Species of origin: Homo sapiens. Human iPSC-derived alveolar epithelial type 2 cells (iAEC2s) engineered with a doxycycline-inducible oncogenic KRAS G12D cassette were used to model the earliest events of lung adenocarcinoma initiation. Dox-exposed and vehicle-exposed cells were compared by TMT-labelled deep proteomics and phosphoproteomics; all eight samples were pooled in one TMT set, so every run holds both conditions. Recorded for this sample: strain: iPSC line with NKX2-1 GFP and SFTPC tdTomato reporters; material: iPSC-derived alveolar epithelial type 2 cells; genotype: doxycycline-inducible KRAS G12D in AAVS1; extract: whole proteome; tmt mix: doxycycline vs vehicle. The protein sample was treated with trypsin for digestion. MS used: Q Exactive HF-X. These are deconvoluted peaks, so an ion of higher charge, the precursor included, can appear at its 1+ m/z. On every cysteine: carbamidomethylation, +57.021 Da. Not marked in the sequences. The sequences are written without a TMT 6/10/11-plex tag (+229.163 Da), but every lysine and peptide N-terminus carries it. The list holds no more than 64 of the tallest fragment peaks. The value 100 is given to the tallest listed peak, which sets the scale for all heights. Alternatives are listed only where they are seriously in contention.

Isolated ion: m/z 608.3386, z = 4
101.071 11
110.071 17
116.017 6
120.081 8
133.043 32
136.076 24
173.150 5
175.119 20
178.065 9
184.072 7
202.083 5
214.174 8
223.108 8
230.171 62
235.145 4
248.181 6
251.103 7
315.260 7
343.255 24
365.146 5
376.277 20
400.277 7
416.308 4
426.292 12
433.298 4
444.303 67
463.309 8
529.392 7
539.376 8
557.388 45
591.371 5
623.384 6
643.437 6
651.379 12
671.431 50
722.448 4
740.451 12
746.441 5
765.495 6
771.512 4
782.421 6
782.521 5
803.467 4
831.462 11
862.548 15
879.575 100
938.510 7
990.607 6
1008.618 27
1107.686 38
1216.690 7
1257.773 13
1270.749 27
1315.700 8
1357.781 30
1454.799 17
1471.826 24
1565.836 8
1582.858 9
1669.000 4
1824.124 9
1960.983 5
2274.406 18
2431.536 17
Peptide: LTLNCQNSYVEPHKIR - 0.99
Modified residues: only the fixed ones | Molecular formula: C101[13C]8H178N28[15N]2O30S | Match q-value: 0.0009 | Protein match: Maspardin (SPG21, Q9NZD8) | Protein positions: 200-215 | Taxon: Homo sapiens | Observed mass: 2429.325 Da | Stretches of unproven order: H13-I15
Interpreted peaks:
- y1+, 175.119
- y4+, 782.521
- y5+, 879.575
- y6+, 1008.618
- y7+, 1107.686
- y8+, 1270.749
- y9+, 1357.781
- y10+, 1471.826
- b1+, 343.255
- b2+, 444.303
- b3+, 557.388
- b4+, 671.431
- b5+, 831.462
- y4-NH3+, 765.495
- y5-NH3+, 862.548
- y6-H2O+, 990.607
- y10-NH3+, 1454.799
- y11-NH3+, 1582.858
- b2-H2O+, 426.292
- b3-H2O+, 539.376
- a1+, 315.260
- a2+, 416.308
- a3+, 529.392
- a4+, 643.437
- a5+, 803.467
- internal NS-H2O, 184.072
- internal NS, 202.083
- internal SY-CO, 223.108
- internal SY, 251.103
- internal NSY, 365.146
- immonium Q, 101.071
- immonium H, 110.071
- immonium C(cam), 133.043
- immonium Y, 136.076
- whole tag, 230.171